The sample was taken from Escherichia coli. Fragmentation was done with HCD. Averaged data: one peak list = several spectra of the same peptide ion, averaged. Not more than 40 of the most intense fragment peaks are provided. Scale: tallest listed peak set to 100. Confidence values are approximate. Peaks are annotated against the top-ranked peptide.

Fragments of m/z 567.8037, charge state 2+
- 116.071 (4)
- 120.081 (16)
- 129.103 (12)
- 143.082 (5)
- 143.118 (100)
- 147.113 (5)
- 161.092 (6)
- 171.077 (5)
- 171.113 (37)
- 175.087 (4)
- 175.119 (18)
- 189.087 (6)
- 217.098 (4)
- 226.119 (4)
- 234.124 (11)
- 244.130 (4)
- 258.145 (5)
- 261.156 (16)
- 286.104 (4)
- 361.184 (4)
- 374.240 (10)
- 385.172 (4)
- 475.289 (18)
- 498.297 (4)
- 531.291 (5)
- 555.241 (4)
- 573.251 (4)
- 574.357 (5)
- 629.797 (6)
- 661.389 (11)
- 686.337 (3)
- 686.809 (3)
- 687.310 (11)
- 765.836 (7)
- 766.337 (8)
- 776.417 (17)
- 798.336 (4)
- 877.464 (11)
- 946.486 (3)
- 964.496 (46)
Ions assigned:
ion	m/z
y1 +K	147.113
y2 +N	261.156
y3 +L	374.240
y4 +T	475.289
y5 +V	574.357
y6 +S	661.389
y7 +D	776.417
y8 +T	877.464
y9 +S	964.496
b2 +AV	171.113
b3 +S	258.145
y1-H2O	129.103
y2-NH3	244.130
y9-H2O	946.486
a2	143.118
int. ST-CO	161.092
int. ST-H2O	171.077
int. ST	189.087
Peptide call: AVSTDSVTLNK [0.99]
Modifications: none
Chemical formula: C47H83N13O19
Monoisotopic mass: 1133.5928 Da
Explained intensity: 70%